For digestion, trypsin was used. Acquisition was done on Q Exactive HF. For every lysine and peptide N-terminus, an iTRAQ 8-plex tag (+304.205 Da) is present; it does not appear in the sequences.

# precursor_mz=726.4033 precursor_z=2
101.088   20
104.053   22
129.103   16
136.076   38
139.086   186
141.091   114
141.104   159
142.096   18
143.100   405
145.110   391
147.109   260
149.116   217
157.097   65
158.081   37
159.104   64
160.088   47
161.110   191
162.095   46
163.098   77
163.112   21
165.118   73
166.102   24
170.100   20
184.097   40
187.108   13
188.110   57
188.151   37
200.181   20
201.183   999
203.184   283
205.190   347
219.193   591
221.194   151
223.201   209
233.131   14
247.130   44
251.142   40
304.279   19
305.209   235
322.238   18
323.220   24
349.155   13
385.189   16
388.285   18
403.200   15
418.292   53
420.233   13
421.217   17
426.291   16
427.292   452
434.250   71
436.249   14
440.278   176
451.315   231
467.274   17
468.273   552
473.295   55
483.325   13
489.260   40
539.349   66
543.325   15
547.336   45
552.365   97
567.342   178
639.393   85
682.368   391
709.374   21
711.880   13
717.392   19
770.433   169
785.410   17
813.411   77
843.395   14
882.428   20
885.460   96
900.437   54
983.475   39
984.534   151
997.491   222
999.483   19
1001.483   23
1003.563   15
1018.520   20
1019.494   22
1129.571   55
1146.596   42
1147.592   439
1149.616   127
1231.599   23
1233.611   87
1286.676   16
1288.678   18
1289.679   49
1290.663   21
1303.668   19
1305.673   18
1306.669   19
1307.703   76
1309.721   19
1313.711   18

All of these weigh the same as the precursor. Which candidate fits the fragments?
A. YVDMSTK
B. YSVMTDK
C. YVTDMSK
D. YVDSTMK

Choice A, YVDMSTK.

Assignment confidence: very high
Ions assigned:
104.053,immonium M
136.076,immonium Y
305.209,intact tag
440.278,a1+
451.315,y1+
468.273,b1+
539.349,a2+
552.365,y2+
567.342,b2+
639.393,y3+
682.368,b3+
717.392,prec-H2O++
770.433,y4+
785.410,a4+
813.411,b4+
882.428,b5-H2O+
885.460,y5+
900.437,b5+
983.475,b6-H2O+
984.534,y6+
1001.483,b6+